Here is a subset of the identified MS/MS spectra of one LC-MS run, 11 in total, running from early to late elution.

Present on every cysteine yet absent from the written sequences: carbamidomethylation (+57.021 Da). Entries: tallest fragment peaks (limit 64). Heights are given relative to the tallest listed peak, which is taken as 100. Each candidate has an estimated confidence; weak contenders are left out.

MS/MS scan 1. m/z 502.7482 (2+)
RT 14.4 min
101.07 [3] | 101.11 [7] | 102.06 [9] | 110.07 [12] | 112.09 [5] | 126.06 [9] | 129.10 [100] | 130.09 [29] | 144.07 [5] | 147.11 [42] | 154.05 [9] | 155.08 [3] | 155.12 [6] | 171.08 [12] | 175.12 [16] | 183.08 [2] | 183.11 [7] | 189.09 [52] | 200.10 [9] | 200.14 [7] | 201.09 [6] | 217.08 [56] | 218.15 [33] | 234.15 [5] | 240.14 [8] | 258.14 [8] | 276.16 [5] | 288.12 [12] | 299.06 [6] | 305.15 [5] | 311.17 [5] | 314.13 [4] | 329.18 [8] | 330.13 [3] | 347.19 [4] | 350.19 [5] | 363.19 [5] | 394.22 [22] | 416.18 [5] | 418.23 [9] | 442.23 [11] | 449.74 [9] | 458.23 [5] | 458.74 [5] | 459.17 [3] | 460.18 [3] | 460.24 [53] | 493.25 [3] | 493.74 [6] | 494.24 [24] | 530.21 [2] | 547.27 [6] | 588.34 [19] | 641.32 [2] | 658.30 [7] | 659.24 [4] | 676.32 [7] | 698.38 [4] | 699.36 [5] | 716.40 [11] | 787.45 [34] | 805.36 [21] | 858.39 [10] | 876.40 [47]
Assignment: KAEEEAEAK
Conf.: firm, 99%
Bond coverage: 8 of 8
Explained peaks: {"a1": 101.11, "imm(E)": 102.06, "y1-H2O": 129.10, "y1-NH3": 130.09, "y1": 147.11, "b2-NH3": 183.11, "b2": 200.14, "y2": 218.15, "b3-H2O": 311.17, "b3": 329.18, "internal AEE": 330.13, "y3": 347.19, "y4": 418.23, "b4": 458.23, "internal AEEE": 459.17, "prec-H2O²⁺": 493.74, "prec-NH3²⁺": 494.24, "y5": 547.27, "b6": 658.30, "y6": 676.32, "y7": 805.36, "b8": 858.39, "y8": 876.40}

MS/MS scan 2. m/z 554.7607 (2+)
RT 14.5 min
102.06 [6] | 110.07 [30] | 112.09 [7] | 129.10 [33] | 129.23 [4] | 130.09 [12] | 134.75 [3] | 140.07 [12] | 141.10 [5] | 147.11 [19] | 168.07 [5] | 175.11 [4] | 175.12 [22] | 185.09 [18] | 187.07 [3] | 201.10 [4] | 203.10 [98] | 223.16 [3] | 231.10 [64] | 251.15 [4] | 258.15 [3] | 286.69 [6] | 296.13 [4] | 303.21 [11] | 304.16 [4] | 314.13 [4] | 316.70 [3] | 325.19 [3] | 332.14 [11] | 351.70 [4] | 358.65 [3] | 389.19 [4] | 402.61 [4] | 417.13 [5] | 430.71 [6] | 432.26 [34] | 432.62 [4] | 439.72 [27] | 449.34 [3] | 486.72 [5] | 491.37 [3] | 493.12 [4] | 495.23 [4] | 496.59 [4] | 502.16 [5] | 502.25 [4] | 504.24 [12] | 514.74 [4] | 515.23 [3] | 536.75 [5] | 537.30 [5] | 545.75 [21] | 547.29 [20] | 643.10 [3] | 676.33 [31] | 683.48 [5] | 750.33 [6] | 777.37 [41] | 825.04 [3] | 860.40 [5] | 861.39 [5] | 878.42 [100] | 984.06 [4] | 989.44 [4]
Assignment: TETTEDERK
Conf.: firm, 99%
Bond coverage: 8 of 8
Explained peaks: {"imm(E)": 102.06, "imm(R-NH3)": 112.09, "y1-H2O": 129.10, "y1-NH3": 130.09, "y1": 147.11, "a2": 203.10, "b2": 231.10, "y2": 303.21, "b3-H2O": 314.13, "b3": 332.14, "y6²⁺": 389.19, "y7-H2O²⁺": 430.71, "y3": 432.26, "y7²⁺": 439.72, "y8-H2O²⁺": 495.23, "y8²⁺": 504.24, "prec-H2O²⁺": 545.75, "y4": 547.29, "y5": 676.33, "y6": 777.37, "y7": 878.42}

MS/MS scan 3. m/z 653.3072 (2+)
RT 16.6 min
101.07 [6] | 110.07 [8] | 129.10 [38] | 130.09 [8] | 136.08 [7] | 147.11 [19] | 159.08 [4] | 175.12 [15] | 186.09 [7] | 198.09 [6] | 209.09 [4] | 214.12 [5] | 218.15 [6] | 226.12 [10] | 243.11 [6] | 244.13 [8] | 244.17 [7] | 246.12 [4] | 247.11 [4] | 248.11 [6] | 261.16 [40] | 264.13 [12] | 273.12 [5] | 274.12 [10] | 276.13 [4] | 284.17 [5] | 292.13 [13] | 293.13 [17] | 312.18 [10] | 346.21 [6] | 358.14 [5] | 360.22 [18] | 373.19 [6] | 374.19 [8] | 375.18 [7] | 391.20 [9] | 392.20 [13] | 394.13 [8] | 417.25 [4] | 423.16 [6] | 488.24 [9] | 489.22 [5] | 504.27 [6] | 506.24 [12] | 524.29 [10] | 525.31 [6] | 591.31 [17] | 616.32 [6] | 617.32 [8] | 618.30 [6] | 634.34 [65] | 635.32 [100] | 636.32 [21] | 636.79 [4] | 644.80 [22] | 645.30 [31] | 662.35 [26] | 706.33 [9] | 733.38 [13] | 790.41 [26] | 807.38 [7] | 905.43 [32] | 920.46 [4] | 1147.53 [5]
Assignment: ASGGQDGAASSAGAAK
Conf.: firm, 99%
Bond coverage: 12 of 15
Explained peaks: {"imm(Q)": 101.07, "y1-H2O": 129.10, "y1-NH3": 130.09, "y1": 147.11, "b2": 159.08, "b3-H2O": 198.09, "y2": 218.15, "internal GGQ": 243.11, "b4": 273.12, "y4": 346.21, "internal GGQD": 358.14, "y5": 417.25, "y6": 504.27, "y7": 591.31, "y8": 662.35, "y9": 733.38, "y10": 790.41, "y11": 905.43, "y14": 1147.53}

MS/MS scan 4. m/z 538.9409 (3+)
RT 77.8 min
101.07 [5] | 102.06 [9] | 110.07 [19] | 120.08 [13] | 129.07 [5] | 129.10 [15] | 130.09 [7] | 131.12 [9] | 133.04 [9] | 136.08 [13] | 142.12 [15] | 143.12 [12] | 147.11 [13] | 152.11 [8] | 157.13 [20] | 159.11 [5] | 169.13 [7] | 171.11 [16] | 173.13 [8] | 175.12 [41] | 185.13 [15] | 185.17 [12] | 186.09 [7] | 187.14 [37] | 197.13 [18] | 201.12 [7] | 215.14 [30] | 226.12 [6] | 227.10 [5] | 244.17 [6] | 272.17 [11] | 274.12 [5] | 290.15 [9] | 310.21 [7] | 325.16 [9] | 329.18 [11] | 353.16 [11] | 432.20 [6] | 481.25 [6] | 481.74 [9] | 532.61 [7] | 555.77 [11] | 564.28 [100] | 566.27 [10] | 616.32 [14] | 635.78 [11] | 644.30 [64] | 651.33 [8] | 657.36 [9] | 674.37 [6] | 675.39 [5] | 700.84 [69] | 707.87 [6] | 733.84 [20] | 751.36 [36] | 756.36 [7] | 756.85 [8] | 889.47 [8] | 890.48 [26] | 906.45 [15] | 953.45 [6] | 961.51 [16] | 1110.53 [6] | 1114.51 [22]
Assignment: LTICPQVENRNDR
Conf.: firm, 99%
Bond coverage: 6 of 12
Explained peaks: {"imm(Q)": 101.07, "imm(E)": 102.06, "imm(C(cam))": 133.04, "y1": 175.12, "a2": 187.14, "b2-H2O": 197.13, "b2": 215.14, "internal PQ": 226.12, "internal IC": 274.12, "y2": 290.15, "b3-H2O": 310.21, "y9-NH3²⁺": 555.77, "y9²⁺": 564.28, "y10-NH3²⁺": 635.78, "y10²⁺": 644.30, "y11²⁺": 700.84, "y12²⁺": 751.36, "y9-NH3": 1110.53}

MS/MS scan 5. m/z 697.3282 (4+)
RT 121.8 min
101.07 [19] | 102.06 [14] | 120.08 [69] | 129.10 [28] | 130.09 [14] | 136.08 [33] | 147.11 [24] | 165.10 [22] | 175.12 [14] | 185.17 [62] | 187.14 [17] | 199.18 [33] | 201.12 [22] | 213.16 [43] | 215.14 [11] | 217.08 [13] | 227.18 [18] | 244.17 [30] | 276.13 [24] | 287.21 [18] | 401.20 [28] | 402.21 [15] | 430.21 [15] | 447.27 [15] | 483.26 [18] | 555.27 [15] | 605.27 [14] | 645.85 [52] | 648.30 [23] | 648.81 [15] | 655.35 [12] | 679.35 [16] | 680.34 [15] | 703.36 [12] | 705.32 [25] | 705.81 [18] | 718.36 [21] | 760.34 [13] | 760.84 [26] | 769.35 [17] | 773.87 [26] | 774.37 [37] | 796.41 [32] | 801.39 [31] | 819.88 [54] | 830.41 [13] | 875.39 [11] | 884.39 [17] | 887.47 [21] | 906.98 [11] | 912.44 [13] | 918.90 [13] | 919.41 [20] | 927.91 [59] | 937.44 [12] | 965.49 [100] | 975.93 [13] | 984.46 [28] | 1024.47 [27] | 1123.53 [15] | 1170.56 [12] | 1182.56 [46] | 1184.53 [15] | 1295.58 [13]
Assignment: FQGASNLTLSETQNGDVSEETMGSRK
Conf.: firm, 99%
Bond coverage: 16 of 25
Explained peaks: {"imm(Q)": 101.07, "imm(E)": 102.06, "imm(F)": 120.08, "y1-H2O": 129.10, "y1-NH3": 130.09, "y1": 147.11, "b2": 276.13, "y4": 447.27, "b6": 605.27, "y12²⁺": 648.30, "y6": 679.35, "y13²⁺": 705.32, "b7": 718.36, "y14-H2O²⁺": 760.34, "y14-NH3²⁺": 760.84, "y14²⁺": 769.35, "b8-H2O": 801.39, "y15²⁺": 819.88, "y16-H2O²⁺": 875.39, "y16²⁺": 884.39, "y17-H2O²⁺": 918.90, "y17-NH3²⁺": 919.41, "y17²⁺": 927.91, "y8": 937.44, "y18-NH3²⁺": 975.93, "y18²⁺": 984.46, "y9": 1024.47, "y10": 1123.53, "y12": 1295.58}

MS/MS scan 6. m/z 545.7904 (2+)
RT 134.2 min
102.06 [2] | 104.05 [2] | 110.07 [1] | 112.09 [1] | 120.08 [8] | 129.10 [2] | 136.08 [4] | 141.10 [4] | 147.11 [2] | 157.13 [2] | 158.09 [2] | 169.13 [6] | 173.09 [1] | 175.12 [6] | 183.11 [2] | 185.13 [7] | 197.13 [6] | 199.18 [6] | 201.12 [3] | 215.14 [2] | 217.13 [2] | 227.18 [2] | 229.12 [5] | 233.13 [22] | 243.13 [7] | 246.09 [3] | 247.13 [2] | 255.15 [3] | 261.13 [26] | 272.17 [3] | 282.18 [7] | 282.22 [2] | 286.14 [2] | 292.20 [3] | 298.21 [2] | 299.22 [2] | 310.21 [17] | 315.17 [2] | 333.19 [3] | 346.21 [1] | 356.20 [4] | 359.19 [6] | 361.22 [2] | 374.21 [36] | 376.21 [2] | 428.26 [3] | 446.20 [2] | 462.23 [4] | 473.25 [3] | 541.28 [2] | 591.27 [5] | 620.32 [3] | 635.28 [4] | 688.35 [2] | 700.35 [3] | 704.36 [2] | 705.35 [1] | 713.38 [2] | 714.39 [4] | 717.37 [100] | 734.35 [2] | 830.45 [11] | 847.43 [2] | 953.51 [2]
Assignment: M(ox)LIPFSNPR
Conf.: firm, 99%
Bond coverage: 6 of 8
Explained peaks: {"imm(M)": 104.05, "imm(R-NH3)": 112.09, "imm(F)": 120.08, "y1-NH3": 158.09, "y1": 175.12, "b2-CH4SO": 197.13, "internal LI-CO": 199.18, "internal LI": 227.18, "a2": 233.13, "y2-NH3": 255.15, "b2": 261.13, "y2": 272.17, "b3-CH4SO": 310.21, "a3": 346.21, "b3-H2O": 356.20, "y6²⁺": 359.19, "b3": 374.21, "internal PFSN": 446.20, "y4": 473.25, "y5": 620.32, "y6-NH3": 700.35, "y6": 717.37, "y7": 830.45}

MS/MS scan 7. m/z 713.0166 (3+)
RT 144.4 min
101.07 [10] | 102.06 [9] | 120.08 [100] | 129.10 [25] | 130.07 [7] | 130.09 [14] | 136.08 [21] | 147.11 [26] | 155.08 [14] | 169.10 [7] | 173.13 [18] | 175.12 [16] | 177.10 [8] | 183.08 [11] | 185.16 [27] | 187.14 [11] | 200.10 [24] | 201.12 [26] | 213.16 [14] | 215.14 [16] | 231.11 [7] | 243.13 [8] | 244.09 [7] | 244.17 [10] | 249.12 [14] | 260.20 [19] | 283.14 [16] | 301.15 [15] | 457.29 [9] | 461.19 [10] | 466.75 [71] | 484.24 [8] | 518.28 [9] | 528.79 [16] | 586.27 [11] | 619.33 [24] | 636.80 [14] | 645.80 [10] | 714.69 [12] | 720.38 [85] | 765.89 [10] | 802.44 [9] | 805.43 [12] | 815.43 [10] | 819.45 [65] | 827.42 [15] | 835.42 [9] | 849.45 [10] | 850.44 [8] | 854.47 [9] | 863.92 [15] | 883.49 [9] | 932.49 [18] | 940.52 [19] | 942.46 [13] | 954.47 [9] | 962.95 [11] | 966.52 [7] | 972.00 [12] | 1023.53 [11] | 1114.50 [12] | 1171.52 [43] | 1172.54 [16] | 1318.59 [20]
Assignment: IVDRIDN(deam)DGDGFVTTEELK
Conf.: firm, 99%
Bond coverage: 11 of 18
Explained peaks: {"imm(E)": 102.06, "imm(F)": 120.08, "y1-H2O": 129.10, "y1-NH3": 130.09, "y1": 147.11, "internal VT-CO": 173.13, "a2": 185.16, "internal VT": 201.12, "b2": 213.16, "internal EL-CO": 215.14, "internal EL": 243.13, "y2": 260.20, "internal TTEE": 461.19, "y4": 518.28, "b11²⁺": 586.27, "y5": 619.33, "y6": 720.38, "y7-NH3": 802.44, "y7": 819.45, "b7": 827.42, "b8": 942.46, "y17²⁺": 962.95, "y8": 966.52, "y9": 1023.53, "b10": 1114.50, "b11": 1171.52, "b12": 1318.59}

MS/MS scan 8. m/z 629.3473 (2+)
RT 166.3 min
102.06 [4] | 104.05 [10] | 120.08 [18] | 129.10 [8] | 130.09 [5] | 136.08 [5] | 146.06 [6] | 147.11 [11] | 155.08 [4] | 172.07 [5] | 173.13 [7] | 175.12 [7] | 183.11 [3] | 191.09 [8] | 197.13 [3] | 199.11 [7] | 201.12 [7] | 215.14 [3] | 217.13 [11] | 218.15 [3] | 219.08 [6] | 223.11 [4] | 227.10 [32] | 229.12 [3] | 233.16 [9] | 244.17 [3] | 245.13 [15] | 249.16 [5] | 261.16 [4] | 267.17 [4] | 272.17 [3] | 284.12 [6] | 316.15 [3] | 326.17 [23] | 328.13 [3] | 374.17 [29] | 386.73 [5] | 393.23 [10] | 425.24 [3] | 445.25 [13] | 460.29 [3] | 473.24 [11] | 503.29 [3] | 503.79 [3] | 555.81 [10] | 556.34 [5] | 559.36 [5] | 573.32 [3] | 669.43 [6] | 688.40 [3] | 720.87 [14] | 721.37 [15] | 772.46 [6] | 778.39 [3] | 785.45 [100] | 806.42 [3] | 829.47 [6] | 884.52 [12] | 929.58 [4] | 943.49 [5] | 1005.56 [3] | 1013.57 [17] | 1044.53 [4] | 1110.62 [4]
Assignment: FPEVPEVVVSR
Conf.: firm, 99%
Bond coverage: 8 of 10
Explained peaks: {"imm(E)": 102.06, "imm(F)": 120.08, "y1": 175.12, "internal VP": 197.13, "internal PE-CO": 199.11, "internal EV-CO": 201.12, "a2": 217.13, "internal PE": 227.10, "internal EV": 229.12, "b2": 245.13, "internal PEV": 326.17, "b3": 374.17, "y7²⁺": 393.23, "internal VPEV": 425.24, "a4": 445.25, "y4": 460.29, "b4": 473.24, "y10²⁺": 555.81, "y5": 559.36, "y6": 688.40, "y7": 785.45, "y8": 884.52, "y9": 1013.57, "y10": 1110.62}

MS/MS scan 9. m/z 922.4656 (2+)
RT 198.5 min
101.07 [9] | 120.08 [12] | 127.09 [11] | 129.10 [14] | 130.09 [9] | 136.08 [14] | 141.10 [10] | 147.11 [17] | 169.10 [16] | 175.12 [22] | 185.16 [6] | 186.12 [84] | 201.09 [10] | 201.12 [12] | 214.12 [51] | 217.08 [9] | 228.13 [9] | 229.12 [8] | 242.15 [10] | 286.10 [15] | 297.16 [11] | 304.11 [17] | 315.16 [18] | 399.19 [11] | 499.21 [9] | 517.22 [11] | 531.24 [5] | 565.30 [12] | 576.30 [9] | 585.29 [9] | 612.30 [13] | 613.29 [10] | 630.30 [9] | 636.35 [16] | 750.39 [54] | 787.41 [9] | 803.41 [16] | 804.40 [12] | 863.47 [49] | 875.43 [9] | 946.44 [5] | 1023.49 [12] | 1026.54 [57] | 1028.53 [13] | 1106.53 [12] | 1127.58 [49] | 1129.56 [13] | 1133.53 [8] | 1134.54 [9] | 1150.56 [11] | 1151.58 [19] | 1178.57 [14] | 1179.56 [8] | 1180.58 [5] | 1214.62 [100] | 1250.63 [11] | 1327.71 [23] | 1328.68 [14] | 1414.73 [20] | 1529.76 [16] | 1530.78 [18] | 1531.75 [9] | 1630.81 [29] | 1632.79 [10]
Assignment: NVTDSLSTYINANYIR
Conf.: firm, 99%
Bond coverage: 12 of 15
Explained peaks: {"imm(Y)": 136.08, "y1": 175.12, "a2": 186.12, "internal VT": 201.12, "b2": 214.12, "internal TD": 217.08, "internal IN": 228.13, "b3-H2O": 297.16, "b3": 315.16, "b5-H2O": 499.21, "b5": 517.22, "y4": 565.30, "b6-H2O": 612.30, "b6-NH3": 613.29, "b6": 630.30, "y5": 636.35, "y6": 750.39, "y7": 863.47, "y8": 1026.54, "y9": 1127.58, "y10": 1214.62, "y11": 1327.71, "y12": 1414.73, "y13": 1529.76, "y14": 1630.81}

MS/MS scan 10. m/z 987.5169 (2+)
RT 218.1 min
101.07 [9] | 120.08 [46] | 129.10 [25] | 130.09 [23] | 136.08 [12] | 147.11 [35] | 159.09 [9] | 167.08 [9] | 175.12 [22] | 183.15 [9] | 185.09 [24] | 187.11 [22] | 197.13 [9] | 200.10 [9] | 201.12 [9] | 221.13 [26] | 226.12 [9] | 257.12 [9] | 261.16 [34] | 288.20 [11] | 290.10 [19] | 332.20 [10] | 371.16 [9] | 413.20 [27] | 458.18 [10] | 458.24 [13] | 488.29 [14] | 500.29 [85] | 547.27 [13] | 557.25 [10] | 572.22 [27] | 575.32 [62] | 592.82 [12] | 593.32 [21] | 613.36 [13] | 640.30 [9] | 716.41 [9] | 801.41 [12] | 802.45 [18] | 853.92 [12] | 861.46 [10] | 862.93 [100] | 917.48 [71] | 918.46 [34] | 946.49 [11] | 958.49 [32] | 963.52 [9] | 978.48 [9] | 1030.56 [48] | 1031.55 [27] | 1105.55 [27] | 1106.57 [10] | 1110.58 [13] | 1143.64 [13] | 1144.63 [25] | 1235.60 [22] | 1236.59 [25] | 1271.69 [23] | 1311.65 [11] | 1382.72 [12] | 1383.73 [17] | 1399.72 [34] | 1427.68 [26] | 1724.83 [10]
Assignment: VSSDSVQQLIDQVSNLNK
Conf.: firm, 99%
Bond coverage: 10 of 17
Explained peaks: {"imm(Q)": 101.07, "y1-H2O": 129.10, "y1-NH3": 130.09, "y1": 147.11, "b2": 187.11, "y2": 261.16, "b4-H2O": 371.16, "b5-H2O": 458.18, "y4": 488.29, "b6-H2O": 557.25, "y5": 575.32, "y7": 802.45, "y8": 917.48, "y9": 1030.56, "y10": 1143.64, "y11": 1271.69, "y12-NH3": 1382.72, "y12-NH3 isotope": 1383.73, "b13": 1399.72}

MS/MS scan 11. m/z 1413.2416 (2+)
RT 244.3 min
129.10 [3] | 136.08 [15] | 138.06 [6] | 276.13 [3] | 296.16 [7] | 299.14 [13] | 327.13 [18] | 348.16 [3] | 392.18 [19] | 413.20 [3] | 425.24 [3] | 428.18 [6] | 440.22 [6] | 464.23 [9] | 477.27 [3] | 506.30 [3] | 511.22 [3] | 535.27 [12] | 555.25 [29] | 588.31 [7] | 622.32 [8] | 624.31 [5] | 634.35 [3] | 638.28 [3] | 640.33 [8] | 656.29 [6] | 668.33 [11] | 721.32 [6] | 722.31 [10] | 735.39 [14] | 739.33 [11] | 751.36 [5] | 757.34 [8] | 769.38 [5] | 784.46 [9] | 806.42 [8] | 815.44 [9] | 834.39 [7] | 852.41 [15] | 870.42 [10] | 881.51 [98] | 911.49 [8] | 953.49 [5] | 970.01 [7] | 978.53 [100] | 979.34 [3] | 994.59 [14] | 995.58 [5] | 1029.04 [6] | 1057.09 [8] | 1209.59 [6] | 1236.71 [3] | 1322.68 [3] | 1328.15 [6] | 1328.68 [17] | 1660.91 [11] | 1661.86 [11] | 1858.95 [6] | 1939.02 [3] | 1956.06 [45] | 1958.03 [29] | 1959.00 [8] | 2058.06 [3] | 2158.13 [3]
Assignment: YYLDITTPPTPLQLQQFASLATSEK
Conf.: firm, 99%
Bond coverage: 14 of 24
Explained peaks: {"y1-H2O": 129.10, "imm(Y)": 136.08, "internal QF": 276.13, "internal TPP": 296.16, "a2": 299.14, "b2": 327.13, "internal YLD": 392.18, "b3": 440.22, "y4": 464.23, "internal PPTPL": 506.30, "y5": 535.27, "b4": 555.25, "internal PPTPLQ": 634.35, "a5": 640.33, "b5": 668.33, "y7": 735.39, "b6-H2O": 751.36, "b6": 769.38, "y8": 806.42, "b7-H2O": 852.41, "b7": 870.42, "y9": 953.49, "y18-NH3²⁺": 970.01, "y18²⁺": 978.53, "y19²⁺": 1029.04, "y11": 1209.59, "y12": 1322.68, "y15": 1660.91, "y18-NH3": 1939.02, "y18": 1956.06, "y20": 2158.13}

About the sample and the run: The specimen is from Homo sapiens. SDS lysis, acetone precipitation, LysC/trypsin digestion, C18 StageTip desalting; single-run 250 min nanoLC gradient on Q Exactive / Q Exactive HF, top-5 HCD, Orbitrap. The sample: material: cell line; strain: OVISE. The digest was prepared with trypsin. Ions fragmented via HCD.